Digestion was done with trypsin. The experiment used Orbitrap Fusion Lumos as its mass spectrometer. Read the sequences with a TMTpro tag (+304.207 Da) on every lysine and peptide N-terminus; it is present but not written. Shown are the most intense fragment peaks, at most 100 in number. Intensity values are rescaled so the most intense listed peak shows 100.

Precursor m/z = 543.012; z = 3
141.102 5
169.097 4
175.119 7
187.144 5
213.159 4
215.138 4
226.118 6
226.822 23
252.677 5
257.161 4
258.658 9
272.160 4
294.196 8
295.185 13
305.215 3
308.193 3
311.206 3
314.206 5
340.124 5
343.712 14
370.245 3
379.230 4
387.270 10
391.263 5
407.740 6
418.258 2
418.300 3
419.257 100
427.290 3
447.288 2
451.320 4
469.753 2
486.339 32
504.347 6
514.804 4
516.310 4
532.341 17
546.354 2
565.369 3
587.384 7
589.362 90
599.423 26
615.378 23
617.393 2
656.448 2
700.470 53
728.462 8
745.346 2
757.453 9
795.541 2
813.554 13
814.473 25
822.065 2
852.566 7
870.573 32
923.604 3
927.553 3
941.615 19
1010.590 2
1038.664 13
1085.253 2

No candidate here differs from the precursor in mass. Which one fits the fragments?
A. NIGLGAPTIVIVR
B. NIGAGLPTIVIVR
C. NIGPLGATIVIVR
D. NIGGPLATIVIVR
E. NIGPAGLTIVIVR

NIGPAGLTIVIVR, candidate E. Matched b and y ions by option: 10 for A, 10 for B, 11 for C, 10 for D and 15 for E.

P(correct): 99%
Peak identities: 141.102: internal-PA-CO; 169.097: internal-PA; 175.119: y1; 187.144: internal-LT-CO; 213.159: internal-IV; 215.138: internal-LT; 226.118: internal-GPA; 257.161: y2-NH3; 272.160: internal-GLT; 305.215: tag ion; 314.206: internal-TIV; 370.245: y3-NH3; 387.270: y3; 391.263: a1; 419.257: b1; 427.290: internal-LTIV; 486.339: y4; 504.347: a2; 532.341: b2; 589.362: b3; 599.423: y5; 700.470: y6; 757.453: b5; 795.541: y7-H2O; 813.554: y7; 814.473: b6; 852.566: y8-H2O; 870.573: y8; 923.604: y9-H2O; 927.553: b7; 941.615: y9; 1010.590: b8-H2O; 1038.664: y10